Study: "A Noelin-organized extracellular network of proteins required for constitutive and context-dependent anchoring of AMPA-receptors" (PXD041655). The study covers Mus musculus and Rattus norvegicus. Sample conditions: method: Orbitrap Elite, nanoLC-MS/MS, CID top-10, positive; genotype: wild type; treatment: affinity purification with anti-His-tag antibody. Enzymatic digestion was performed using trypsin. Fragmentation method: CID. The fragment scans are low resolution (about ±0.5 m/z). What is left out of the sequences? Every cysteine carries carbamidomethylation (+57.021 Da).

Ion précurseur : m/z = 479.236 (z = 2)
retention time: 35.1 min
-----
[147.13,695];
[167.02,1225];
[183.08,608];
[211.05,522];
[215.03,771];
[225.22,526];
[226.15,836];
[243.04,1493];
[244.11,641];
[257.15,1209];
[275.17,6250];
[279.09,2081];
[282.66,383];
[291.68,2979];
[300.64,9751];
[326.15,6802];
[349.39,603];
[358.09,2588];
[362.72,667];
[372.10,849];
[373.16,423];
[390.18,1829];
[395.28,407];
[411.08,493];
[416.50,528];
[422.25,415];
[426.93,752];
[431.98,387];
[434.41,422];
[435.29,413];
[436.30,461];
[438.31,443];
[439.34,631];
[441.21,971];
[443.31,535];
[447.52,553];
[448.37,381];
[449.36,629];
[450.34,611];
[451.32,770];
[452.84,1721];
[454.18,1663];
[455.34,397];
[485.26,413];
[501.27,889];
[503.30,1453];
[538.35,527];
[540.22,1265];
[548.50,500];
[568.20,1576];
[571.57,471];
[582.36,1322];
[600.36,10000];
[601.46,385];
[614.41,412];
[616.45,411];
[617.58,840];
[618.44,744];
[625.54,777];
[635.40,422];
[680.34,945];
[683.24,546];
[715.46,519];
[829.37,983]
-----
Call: (-17.03)-QMDPLDKK
Conf.: 0.99
Modified residues: cyclisation to pyroglutamate on the N-terminus; Intensity explained: 58%; Observed mass: 956.457 Da; Order not fixed by the main ion series: Q1-M2
Ions assigned: 147.13 [y1], 215.03 [a2], 226.15 [b2-NH3], 243.04 [b2], 257.15 [y2-H2O], 275.17 [y2], 291.68 [y5-H2O 2+], 300.64 [y5 2+], 358.09 [b3], 372.10 [y3-H2O], 390.18 [y3], 485.26 [y4-H2O], 503.30 [y4], 540.22 [a5], 568.20 [b5], 582.36 [y5-H2O], 600.36 [y5], 601.46 [y5 isotope], 683.24 [b6], 715.46 [y6], 829.37 [y7-NH3]